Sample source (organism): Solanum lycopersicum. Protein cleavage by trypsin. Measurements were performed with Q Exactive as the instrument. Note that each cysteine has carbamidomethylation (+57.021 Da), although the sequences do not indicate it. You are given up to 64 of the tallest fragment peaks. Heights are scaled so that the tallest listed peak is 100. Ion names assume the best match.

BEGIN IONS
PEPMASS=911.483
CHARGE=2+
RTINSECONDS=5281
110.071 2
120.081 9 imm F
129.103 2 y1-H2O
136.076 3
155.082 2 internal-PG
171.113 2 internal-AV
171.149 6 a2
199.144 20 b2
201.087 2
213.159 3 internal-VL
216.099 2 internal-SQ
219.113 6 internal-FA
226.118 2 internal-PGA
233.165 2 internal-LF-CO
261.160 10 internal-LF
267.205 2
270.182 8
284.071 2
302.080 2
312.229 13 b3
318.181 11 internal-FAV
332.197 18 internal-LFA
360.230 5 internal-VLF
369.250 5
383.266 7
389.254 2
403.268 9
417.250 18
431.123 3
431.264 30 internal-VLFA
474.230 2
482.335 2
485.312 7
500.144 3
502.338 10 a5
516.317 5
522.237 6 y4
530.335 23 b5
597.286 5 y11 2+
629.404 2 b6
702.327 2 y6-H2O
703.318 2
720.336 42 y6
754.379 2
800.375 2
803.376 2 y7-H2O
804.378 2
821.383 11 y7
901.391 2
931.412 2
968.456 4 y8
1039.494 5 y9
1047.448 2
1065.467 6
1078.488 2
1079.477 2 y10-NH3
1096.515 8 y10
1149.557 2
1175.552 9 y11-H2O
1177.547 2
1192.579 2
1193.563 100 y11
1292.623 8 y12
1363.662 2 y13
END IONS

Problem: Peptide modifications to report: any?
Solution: The answer is no.

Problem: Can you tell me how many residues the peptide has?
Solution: It contains 17 residues.

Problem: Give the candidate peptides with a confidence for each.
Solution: {"VVLFAVPGAFTPTCSQK": "secure, 99%"}

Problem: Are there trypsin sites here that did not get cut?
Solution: Zero.

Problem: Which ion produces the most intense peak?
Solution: Peak m/z 1193.563 -> y11: the last 11 residues (PGAFTPTCSQK), charge 1+.

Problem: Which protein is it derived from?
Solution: Glutaredoxin-dependent peroxiredoxin (LOC104644379, A0A3Q7ILP6), residues 102 to 118.

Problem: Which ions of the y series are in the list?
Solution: y4, y6, y7, y8, y9, y10, y11, y12 and y13.